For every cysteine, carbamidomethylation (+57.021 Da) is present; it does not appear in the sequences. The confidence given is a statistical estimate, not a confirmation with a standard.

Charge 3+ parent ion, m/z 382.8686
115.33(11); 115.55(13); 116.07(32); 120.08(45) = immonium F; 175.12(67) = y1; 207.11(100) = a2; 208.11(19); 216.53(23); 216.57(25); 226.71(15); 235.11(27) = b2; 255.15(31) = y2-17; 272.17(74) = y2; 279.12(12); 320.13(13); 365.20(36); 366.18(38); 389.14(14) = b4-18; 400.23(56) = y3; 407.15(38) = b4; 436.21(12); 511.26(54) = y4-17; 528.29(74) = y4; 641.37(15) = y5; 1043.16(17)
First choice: SFGDVLQQPR, firm
Modifications: none
Elemental formula: C50H79N15O16
Calculated monoisotopic mass: 1145.5829 Da
Precursor mass error: +0.9 ppm
Explained intensity: 69%
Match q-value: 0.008
Protein: Neutral ceramidase (PA0845, Q9I596)
Protein positions: 546-555
Protein's organism: Pseudomonas aeruginosa
Observed mass: 1145.584 Da
Order not fixed by the main ion series: S1-F2, G3-D4

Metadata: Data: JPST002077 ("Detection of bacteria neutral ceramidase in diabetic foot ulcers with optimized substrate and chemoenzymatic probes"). The sample was taken from Pseudomonas aeruginosa PAO1. Activity-based chemical probe pull-down of Pseudomonas aeruginosa PAO1 proteins, digestion, LC-MS/MS with HCD fragmentation on Q Exactive HF-X / Q Exactive (Orbitrap). Conditions of this sample: strain: PAO1. Cleaved with trypsin.